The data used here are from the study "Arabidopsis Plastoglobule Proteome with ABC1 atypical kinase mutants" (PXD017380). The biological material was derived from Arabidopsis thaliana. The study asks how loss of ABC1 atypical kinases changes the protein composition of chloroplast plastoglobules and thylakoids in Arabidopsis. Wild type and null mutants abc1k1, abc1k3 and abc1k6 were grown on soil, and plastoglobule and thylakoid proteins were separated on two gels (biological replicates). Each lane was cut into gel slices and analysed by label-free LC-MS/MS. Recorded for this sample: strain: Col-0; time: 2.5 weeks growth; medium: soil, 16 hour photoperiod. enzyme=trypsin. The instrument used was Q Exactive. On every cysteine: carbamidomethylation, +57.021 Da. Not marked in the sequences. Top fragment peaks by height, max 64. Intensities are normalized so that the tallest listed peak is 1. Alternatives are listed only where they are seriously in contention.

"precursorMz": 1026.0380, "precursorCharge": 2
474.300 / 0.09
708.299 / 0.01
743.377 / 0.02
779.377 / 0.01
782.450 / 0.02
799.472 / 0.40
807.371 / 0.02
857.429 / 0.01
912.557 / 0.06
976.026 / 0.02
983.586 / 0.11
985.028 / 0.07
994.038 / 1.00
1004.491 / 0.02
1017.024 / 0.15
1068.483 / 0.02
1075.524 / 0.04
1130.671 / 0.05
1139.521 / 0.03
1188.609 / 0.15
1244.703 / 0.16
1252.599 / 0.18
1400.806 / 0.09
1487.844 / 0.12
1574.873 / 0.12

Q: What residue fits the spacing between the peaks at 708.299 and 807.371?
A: The spacing comes out at 99.072. That corresponds to valine (V), residue mass 99.068.

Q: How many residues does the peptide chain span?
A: Residue count: 20.

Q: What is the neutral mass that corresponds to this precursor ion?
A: From (m/z − 1.00728) × 2 we get 2050.061 Da.

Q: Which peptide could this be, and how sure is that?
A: KGSGM(+15.99)SSGVNFAIPIDTVVR [0.99]

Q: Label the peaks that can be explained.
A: 474.300 y4, 708.299 b8, 743.377 b9-CH4SO, 779.377 a9, 782.450 y7-NH3, 799.472 y7, 807.371 b9, 912.557 y8, 983.586 y9, 994.038 precursor-CH4SO++, 1004.491 b11-CH4SO, 1017.024 precursor-H2O++, 1068.483 b11, 1075.524 b12-CH4SO, 1130.671 y10, 1139.521 b12, 1188.609 b13-CH4SO, 1244.703 y11, 1252.599 b13, 1400.806 y13, 1487.844 y14, 1574.873 y15

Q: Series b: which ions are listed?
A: b8, b9, b11, b12 and b13.

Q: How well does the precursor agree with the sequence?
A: The calculated value is m/z 1026.0331, and the resulting error is +4.7 ppm.

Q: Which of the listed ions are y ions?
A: y4, y7, y8, y9, y10, y11, y13, y14 and y15.

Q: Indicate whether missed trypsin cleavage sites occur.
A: No cut occurred after K1, so the count is 1.